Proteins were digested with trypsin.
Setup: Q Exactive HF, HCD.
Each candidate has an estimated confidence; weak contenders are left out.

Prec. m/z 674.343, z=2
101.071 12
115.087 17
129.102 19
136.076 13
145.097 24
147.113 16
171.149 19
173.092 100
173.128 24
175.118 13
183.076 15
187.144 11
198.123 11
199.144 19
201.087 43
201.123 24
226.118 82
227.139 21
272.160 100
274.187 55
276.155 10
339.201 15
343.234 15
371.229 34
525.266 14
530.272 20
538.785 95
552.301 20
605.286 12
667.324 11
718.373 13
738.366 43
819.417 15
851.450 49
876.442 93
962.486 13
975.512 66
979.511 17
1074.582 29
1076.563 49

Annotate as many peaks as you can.
y1+ +K at 147.113 | y2+ +E at 276.155 | y4+ +LY at 552.301 | y5+ +D at 667.324 | y6+ +A at 738.366 | y7+ +I at 851.450 | y8+ +Q at 979.511 | y9+ +P at 1076.563 | y9++ at 538.785 | b2+ +EA at 201.087 | y1-H2O+ at 129.102 | y8-NH3+ at 962.486 | y9-NH3++ at 530.272 | b2-H2O+ at 183.076 | a2+ at 173.092 | int(PQ-CO) at 198.123 | int(PQ) at 226.118 | int(PQI) at 339.201 | int(PQIAD) at 525.266 | imm. Q at 101.071 | imm. Y at 136.076

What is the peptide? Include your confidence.
EAAPQIADLYEK
Chance of being right: 99%
Another precursor seems to contribute: TAVVVGTITDDVR (2+), giving y1+ at 175.118 | b3+ at 272.160 | y2+ at 274.187 | b4+ at 371.229 | y5+ at 605.286 | y6+ at 718.373 | y7+ at 819.417 | y8+ at 876.442 | y9+ at 975.512 | y10+ at 1074.582